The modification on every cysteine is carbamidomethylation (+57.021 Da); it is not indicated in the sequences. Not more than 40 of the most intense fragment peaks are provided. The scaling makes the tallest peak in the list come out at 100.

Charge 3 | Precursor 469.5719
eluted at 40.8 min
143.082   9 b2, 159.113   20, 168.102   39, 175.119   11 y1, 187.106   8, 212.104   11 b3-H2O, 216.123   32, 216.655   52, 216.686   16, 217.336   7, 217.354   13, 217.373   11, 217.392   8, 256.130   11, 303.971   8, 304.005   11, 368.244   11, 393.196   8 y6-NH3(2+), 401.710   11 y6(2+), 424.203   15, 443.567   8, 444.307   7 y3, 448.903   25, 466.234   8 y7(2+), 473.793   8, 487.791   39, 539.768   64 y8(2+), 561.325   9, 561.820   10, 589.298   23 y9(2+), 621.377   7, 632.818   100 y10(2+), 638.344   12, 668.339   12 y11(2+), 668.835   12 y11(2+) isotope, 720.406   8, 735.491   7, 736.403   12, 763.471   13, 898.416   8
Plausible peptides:
  AASVFENEDRLR [99%]
Mods: none | Intensity explained: 39% | Bonds covered: 8 of 11 | Protein's organism: Danio rerio

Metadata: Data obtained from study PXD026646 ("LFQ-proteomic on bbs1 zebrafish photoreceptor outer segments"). Source organism: Danio rerio. The sample: material: photoreceptor outer segments (retina); genotype: bbs1 knockout; time: adult, 5 months; extract: sucrose gradient enriched outer segments. Digestion of the proteins employed trypsin. Tandem mass spectra were obtained on Q Exactive HF by means of HCD fragmentation.